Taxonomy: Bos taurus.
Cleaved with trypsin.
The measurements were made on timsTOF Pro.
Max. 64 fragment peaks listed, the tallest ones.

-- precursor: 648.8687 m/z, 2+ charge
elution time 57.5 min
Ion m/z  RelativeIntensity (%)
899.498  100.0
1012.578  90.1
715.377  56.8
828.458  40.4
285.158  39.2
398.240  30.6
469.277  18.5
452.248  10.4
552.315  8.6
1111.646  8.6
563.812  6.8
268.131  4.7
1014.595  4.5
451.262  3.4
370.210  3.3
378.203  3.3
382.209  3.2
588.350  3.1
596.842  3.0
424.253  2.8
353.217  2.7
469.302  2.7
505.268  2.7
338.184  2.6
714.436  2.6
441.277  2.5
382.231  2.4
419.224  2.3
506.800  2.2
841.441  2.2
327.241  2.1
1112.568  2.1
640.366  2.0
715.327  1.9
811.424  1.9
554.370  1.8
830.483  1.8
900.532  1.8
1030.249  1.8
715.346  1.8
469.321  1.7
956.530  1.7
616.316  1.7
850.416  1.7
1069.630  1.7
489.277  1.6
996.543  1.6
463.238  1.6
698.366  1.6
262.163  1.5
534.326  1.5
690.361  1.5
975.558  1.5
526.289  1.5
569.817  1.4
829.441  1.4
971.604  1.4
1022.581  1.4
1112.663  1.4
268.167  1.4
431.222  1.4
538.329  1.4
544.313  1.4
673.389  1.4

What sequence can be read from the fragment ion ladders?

With a charge of 2+, the precursor at m/z 648.8687 amounts to 1295.723 Da as a neutral molecule.

From the C-terminus, the y series, with water plus one proton (19.018) as its origin:
y2 338.184: +319.166 = perhaps R + Y (order unknown)
y3 451.262: +113.078 = L/I
y4 552.315: +101.053 = T
y5 715.377: +163.062 = Y
y6 828.458: +113.081 = L/I
y7 899.498: +71.040 = A
y8 1012.578: +113.080 = L/I
y9 1111.646: +99.068 = V
From the end of the y ladder to the whole peptide (MH+): 185.08 = perhaps A + N, or G + Q (order unknown)

b ladder, starting at 1.007 for a proton, read from the N-terminus:
b? 285.158: +284.151 = perhaps Q + R (order unknown)
b? 398.240: +113.082 = L/I
b? 469.277: +71.037 = A

These steps get as far as [185.08]VLALYTL[319.166], leaving the gaps open. L = Leu or Ile.

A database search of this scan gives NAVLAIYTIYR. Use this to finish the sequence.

NA weighs 185.080, for the gap of 185.08.
YR weighs 319.164, for the gap of 319.166.
The whole peptide comes to 1295.724 Da, against 1295.723 measured.

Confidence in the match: 0.99
Labelled peaks:
y2: 338.184
y3: 451.262
y4: 552.315
y5: 715.377
y6: 828.458
y7: 899.498
y8: 1012.578
y8++: 506.800
y9: 1111.646
b3: 285.158
b4: 398.240
b5: 469.277
y6-NH3: 811.424
b3-NH3: 268.131
b5-NH3: 452.248
b8-NH3: 829.441
precursor-NH3++: 640.366
int. IYT: 378.203